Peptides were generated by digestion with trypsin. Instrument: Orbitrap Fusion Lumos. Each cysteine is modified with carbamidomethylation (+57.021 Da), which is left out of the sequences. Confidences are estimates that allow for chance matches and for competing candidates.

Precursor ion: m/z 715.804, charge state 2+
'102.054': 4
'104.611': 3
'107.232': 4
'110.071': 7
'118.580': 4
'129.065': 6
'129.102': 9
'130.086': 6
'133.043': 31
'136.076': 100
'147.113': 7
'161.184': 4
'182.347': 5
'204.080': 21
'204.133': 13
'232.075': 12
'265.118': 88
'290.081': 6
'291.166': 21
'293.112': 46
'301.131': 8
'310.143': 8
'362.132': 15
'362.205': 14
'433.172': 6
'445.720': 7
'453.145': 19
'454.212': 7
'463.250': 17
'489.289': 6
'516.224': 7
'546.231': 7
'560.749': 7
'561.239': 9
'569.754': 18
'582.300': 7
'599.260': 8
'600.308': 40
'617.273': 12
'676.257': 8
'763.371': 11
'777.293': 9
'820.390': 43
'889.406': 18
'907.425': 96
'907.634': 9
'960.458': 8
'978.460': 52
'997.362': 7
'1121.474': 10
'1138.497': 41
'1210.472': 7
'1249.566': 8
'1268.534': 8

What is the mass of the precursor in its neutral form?
It comes to 1429.593 Da, via (m/z − 1.00728) × 2.

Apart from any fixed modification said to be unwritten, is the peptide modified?
Nope.

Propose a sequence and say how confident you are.
YECASGYHTASGK
Reliability: 99%
Also possible: none close

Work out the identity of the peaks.
102.054 -> imm. E | 110.071 -> imm. H | 129.102 -> y1-H2O | 130.086 -> y1-NH3 | 133.043 -> imm. C(cam) | 136.076 -> imm. Y | 147.113 -> y1 | 204.080 -> int. CA-CO | 204.133 -> y2 | 232.075 -> int. CA | 265.118 -> a2 | 290.081 -> int. EC | 291.166 -> y3 | 293.112 -> b2 | 301.131 -> int. YH | 362.205 -> y4 | 453.145 -> b3 | 454.212 -> y9 2+ | 463.250 -> y5 | 560.749 -> y11-H2O 2+ | 561.239 -> y11-NH3 2+ | 569.754 -> y11 2+ | 582.300 -> y6-H2O | 600.308 -> y6 | 763.371 -> y7 | 820.390 -> y8 | 889.406 -> y9-H2O | 907.425 -> y9 | 960.458 -> y10-H2O | 978.460 -> y10 | 1121.474 -> y11-NH3 | 1138.497 -> y11